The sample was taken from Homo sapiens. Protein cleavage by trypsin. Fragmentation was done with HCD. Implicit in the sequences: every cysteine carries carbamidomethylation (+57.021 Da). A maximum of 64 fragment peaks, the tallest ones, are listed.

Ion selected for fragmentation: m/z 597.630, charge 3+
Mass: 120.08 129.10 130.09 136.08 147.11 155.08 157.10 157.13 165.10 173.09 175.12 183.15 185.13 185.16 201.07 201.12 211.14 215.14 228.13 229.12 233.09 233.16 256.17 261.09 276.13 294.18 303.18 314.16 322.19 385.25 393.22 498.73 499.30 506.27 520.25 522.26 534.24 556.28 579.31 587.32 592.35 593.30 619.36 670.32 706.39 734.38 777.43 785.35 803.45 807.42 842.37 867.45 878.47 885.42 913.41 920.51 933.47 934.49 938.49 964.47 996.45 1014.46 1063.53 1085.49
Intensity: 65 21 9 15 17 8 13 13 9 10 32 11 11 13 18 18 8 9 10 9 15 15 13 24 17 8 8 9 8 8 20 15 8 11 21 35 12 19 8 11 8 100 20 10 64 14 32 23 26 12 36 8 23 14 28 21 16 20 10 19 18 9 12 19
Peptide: (+43.01)-NRLENDGATALAEAFR
Est. probability: 99%
PTMs: carbamylation on the N-terminus
Chemical formula: C74H119N25O27
Monoisotopic mass: 1789.8707 Da
Share of listed intensity explained: 55%
Bond coverage: 13 of 15
Source protein: Ran GTPase-activating protein 1 (RANGAP1, P46060)
Protein positions: 190-205
Taxon: Homo sapiens
Neutral mass: 1789.868 Da
Order not fixed by the main ion series: N1-R2, L3-E4
Annotated peaks:
| m/z | ion |
|---|---|
| 120.08 | imm F |
| 155.08 | int. AT-H2O |
| 157.13 | int. AL-CO |
| 173.09 | int. AT |
| 175.12 | y1 |
| 185.13 | int. AL |
| 256.17 | int. ALA |
| 314.16 | b2 |
| 322.19 | y2 |
| 393.22 | y3 |
| 498.73 | b9-H2O++ |
| 522.26 | y4 |
| 534.24 | b10-H2O++ |
| 556.28 | b4 |
| 593.30 | y5 |
| 670.32 | b5 |
| 706.39 | y6 |
| 777.43 | y7 |
| 785.35 | b6 |
| 842.37 | b7 |
| 878.47 | y8 |
| 885.42 | a8 |
| 913.41 | b8 |
| 996.45 | b9-H2O |
| 1014.46 | b9 |
| 1085.49 | b10 |